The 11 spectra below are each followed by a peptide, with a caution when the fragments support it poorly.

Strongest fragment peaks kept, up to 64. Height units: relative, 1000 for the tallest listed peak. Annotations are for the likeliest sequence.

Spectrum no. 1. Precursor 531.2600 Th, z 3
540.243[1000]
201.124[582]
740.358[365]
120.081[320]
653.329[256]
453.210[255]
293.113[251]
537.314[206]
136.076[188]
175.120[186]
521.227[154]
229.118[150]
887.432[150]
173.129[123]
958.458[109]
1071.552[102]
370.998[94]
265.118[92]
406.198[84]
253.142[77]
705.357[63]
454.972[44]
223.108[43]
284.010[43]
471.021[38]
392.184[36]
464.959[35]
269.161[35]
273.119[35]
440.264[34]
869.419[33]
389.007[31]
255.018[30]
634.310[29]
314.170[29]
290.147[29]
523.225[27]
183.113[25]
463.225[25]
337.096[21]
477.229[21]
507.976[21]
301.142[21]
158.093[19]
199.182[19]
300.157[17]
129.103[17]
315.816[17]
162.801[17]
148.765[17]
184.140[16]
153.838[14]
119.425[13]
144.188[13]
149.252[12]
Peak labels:
mz,ion
120.081,imm F
136.076,imm Y
158.093,y1-NH3
175.120,y1
201.124,a2
229.118,b2
265.118,internal YE-CO
273.119,y2-NH3
290.147,y2
293.113,internal YE
314.170,internal ELA
392.184,b3
406.198,internal LYE
453.210,y3
521.227,b4
540.243,y4
634.310,b5
653.329,y5
740.358,y6
869.419,y7-H2O
887.432,y7
958.458,y8
1071.552,y9
Interpretation: DLYELAFSISYDR (99%)
Elemental formula: C73H106N16O24
Precursor error: +1.0 ppm
Bonds covered: 11 of 12

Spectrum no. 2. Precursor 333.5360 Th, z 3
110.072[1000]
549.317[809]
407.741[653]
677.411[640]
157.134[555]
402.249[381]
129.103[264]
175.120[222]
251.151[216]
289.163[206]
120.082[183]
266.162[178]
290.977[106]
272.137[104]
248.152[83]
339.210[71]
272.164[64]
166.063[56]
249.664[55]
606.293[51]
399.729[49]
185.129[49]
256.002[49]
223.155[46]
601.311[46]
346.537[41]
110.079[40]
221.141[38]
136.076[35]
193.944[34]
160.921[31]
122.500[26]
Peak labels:
mz,ion
110.072,imm H
120.082,imm F
157.134,a2
175.120,y1
185.129,b2
223.155,internal LH-CO
251.151,internal LH
266.162,internal HK
272.137,y2-NH3
272.164,y6 3+
289.163,y2
339.210,y5 2+
402.249,y3
407.741,y6 2+
549.317,y4
677.411,y5
Interpretation: ALHKFLNR (99%)
Elemental formula: C46H75N15O10
Precursor error: +4.0 ppm
Bonds covered: 6 of 7

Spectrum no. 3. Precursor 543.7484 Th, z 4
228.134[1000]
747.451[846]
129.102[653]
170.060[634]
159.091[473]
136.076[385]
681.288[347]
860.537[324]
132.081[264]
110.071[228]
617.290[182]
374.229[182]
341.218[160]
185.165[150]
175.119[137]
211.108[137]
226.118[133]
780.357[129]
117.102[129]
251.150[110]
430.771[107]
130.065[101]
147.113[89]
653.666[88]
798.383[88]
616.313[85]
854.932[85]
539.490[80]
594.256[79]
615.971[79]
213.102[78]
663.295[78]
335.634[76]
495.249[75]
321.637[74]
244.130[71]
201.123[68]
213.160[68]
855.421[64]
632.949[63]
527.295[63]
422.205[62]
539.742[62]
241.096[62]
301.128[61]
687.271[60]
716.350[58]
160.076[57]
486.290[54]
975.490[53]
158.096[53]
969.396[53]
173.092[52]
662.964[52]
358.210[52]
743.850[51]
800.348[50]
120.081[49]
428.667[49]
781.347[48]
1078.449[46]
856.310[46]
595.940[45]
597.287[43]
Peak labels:
mz,ion
110.071,imm H
129.102,y1-H2O
136.076,imm Y
147.113,y1
159.091,imm W
226.118,internal VSG-H2O
244.130,internal VSG
358.210,y3-CH4SO
422.205,y3
539.490,parent-NH3 4+
539.742,parent-NH3 4+ iso1
594.256,y5
595.940,y15 3+
617.290,y6-CH4SO
681.288,y6
780.357,y7
781.347,b13-NH3 2+
Interpretation: WAEYHADIYDKVSGDM(ox)QK (90%)
Elemental formula: C96H138N24O32S
Precursor error: +0.7 ppm
Bonds covered: 6 of 17

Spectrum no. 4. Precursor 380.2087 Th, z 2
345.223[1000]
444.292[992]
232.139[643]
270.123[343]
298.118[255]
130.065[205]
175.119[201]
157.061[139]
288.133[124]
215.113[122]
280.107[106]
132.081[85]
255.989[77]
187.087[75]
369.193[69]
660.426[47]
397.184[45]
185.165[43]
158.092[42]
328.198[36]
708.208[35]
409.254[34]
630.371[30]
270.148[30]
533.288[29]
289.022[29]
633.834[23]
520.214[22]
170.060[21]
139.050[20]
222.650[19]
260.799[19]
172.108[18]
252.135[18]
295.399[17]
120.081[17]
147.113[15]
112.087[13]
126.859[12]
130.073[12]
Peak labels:
mz,ion
112.087,imm R-NH3
158.092,y1-NH3
175.119,y1
215.113,y2-NH3
222.650,y4 2+
232.139,y2
288.133,a2
298.118,b2-H2O
328.198,y3-NH3
345.223,y3
397.184,b3-H2O
444.292,y4
630.371,y5
Interpretation: EWVLGR (99%)
Elemental formula: C35H54N10O9
Precursor error: -6.1 ppm
Bonds covered: 5 of 5

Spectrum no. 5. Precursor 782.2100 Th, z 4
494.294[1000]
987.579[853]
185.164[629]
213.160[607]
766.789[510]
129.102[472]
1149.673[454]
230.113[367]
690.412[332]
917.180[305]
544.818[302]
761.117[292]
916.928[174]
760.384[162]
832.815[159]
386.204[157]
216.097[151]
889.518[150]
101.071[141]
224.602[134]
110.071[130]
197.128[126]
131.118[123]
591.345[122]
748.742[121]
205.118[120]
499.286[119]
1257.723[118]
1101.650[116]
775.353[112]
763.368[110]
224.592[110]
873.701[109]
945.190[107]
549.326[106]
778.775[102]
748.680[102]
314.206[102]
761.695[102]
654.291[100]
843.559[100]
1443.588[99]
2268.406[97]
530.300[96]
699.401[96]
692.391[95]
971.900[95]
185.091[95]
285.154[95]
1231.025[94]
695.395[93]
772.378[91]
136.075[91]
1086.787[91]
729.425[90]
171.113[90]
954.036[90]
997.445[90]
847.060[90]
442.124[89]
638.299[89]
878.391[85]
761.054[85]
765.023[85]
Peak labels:
mz,ion
101.071,imm Q
110.071,imm H
129.102,y1-H2O
171.113,internal GI
185.091,internal PS
185.164,a2
197.128,internal PV
213.160,b2
216.097,internal NT
230.113,internal TQ
285.154,internal GIN
314.206,b3
386.204,internal GINT
494.294,y9 2+
499.286,b5
544.818,y10 2+
591.345,y5
690.412,y6
766.789,y21 3+
954.036,b18-NH3 2+
987.579,y9
1149.673,y21 2+
Interpretation: VLTQGINTPPVLVHNQLVLTPSIVTTNKK picked at isotope +1 (90%)
Elemental formula: C141H242N38O41
Bonds covered: 8 of 28

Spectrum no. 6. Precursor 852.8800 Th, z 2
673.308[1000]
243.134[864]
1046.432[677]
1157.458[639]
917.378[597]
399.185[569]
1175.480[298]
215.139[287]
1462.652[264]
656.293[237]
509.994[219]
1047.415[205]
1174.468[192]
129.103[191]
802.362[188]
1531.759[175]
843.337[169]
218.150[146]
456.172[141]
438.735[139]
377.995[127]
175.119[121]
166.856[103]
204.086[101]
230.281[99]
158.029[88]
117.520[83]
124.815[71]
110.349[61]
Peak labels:
mz,ion
129.103,y1-H2O
215.139,a2
218.150,y2
243.134,b2
399.185,b4-H2O
456.172,internal PEND
656.293,y6-NH3
673.308,y6
802.362,y7
917.378,y8
1046.432,y9
1157.458,y10-H2O
1175.480,y10
Interpretation: IESSLQ(deam)EDEPENDAK (50%); or IESSLQEDEPENDAK picked at isotope +1 (50%)

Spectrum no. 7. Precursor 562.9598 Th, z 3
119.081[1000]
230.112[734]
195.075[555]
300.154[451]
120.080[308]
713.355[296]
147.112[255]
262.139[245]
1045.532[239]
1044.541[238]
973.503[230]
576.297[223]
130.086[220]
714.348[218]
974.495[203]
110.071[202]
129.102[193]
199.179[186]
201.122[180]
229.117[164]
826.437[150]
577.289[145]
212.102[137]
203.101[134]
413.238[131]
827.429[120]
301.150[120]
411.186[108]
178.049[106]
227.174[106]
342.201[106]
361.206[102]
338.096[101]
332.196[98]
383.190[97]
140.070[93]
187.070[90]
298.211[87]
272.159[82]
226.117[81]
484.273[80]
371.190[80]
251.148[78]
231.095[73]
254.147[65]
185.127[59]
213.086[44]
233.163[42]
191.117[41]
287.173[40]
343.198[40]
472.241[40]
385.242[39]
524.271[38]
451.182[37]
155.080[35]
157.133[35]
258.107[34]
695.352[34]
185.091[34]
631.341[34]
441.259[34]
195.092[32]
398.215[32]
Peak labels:
mz,ion
110.071,imm H
120.080,imm F
129.102,y1-H2O
130.086,y1-NH3
147.112,y1
212.102,b2-H2O
213.086,b2-NH3
230.112,b2
262.139,y2
298.211,internal LLA
300.154,internal ADL
301.150,b3
332.196,internal LAF
342.201,internal DLL
343.198,y3-H2O
361.206,y3
398.215,internal FLH
413.238,internal ADLL
472.241,y4-NH3
576.297,y5
713.355,y6
826.437,y7
973.503,y8
1044.541,y9
Interpretation: TQADLLAFLHSQVDK picked at isotope +1 (85%)
Elemental formula: C75H120N20O24
Bonds covered: 10 of 14

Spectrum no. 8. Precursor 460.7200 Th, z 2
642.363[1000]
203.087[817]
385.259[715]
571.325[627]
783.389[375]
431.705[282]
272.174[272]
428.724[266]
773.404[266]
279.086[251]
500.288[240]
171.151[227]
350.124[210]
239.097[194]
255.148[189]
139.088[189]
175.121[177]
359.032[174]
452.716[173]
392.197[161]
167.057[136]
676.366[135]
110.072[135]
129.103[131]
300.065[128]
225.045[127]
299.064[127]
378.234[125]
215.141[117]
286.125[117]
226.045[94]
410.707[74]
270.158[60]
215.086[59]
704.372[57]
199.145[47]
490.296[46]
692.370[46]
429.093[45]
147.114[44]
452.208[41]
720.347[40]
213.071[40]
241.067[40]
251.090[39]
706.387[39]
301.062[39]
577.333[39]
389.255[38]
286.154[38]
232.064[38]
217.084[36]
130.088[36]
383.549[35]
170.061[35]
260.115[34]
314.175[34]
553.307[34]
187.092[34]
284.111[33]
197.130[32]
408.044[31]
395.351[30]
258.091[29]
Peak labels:
mz,ion
175.121,y1
203.087,internal MA
215.086,b2-CH4SO
251.090,a2
255.148,y2-NH3
272.174,y2
279.086,b2
286.125,b3-CH4SO
350.124,b3
385.259,y3
428.724,parent-CH4SO 2+
452.208,parent-NH3 2+
500.288,y4
571.325,y5
642.363,y6
773.404,y7
Interpretation: M(ox)MAADIPR (90%)
Elemental formula: C37H65N11O12S2
Precursor error: -0.1 ppm
Bonds covered: 7 of 7

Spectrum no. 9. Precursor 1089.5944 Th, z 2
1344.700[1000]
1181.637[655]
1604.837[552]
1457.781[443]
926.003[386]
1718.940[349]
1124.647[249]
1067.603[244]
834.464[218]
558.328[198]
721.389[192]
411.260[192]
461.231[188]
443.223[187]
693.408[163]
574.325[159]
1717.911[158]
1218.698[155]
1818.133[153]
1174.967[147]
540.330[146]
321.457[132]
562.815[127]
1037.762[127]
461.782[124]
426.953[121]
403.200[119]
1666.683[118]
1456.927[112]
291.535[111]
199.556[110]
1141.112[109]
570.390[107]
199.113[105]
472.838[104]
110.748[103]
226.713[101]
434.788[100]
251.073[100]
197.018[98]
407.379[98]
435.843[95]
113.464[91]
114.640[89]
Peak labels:
mz,ion
403.200,y3
411.260,internal PTVL
443.223,b4-H2O
461.231,b4
558.328,internal PTVLF
562.815,y10 2+
574.325,b5
721.389,b6
834.464,b7
1067.603,y9
1181.637,y11
1344.700,y12
1457.781,y13
1604.837,y14
1717.911,y15
Interpretation: YPTVLFIYGGPQVQLVNNR (90%)
Elemental formula: C102H156N26O27
Precursor error: +5.0 ppm
Bonds covered: 8 of 18

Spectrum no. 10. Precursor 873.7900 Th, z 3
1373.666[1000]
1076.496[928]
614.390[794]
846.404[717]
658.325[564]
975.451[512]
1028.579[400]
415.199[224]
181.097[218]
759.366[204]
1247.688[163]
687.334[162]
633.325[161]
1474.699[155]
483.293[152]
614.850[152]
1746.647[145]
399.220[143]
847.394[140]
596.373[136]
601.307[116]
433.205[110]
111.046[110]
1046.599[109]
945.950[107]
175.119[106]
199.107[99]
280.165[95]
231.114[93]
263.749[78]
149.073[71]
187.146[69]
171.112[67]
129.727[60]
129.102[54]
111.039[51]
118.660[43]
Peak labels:
mz,ion
175.119,y1
199.107,b2-NH3
399.220,internal TVTP
415.199,y8-NH3 2+
433.205,internal PSFT
483.293,b5-H2O
596.373,b6-H2O
601.307,y5
614.390,b6
614.850,b12-H2O 2+
633.325,internal PSFTVT
658.325,y6
687.334,y13 2+
759.366,y7
846.404,y8
945.950,y18-H2O 2+
975.451,y9
1028.579,b10-H2O
1046.599,b10
1076.496,y10
1373.666,y13
1474.699,y14
Interpretation: KSATLLPSFTVTPTVTESTGTTSHR (90%)
Elemental formula: C113H187N31O40
Precursor error: -2.7 ppm
Bonds covered: 11 of 24

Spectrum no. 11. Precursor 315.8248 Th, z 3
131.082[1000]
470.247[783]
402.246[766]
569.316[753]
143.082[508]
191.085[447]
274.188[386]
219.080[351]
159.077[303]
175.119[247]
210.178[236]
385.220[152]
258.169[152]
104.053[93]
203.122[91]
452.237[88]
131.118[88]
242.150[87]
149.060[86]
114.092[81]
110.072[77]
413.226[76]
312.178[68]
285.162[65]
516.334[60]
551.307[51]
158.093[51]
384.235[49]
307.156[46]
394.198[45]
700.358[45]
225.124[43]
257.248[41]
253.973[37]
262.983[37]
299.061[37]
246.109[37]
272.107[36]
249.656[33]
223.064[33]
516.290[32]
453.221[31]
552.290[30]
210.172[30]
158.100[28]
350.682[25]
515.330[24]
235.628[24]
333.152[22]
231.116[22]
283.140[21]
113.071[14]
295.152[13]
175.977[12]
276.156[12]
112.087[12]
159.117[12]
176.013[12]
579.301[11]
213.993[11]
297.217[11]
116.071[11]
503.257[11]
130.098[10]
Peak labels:
mz,ion
104.053,imm M
110.072,imm H
112.087,imm R-NH3
131.082,a2
158.093,y1-NH3
159.077,b2
175.119,y1
191.085,internal SM-CO
203.122,internal MV-CO
219.080,internal SM
231.116,internal MV
235.628,y4 2+
246.109,b3
276.156,y5-H2O 2+
285.162,y5 2+
295.152,y2-NH3
312.178,y2
350.682,y6 2+
394.198,y7 2+
413.226,y3
452.237,y4-H2O
453.221,y4-NH3
470.247,y4
551.307,y5-H2O
552.290,y5-NH3
569.316,y5
700.358,y6
Interpretation: SASMVGTHR (99%)
Elemental formula: C37H64N14O13S
Precursor error: +2.9 ppm
Bonds covered: 7 of 8

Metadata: The sample was sourced from Homo sapiens. The digestion used trypsin. Method used for fragmentation: HCD.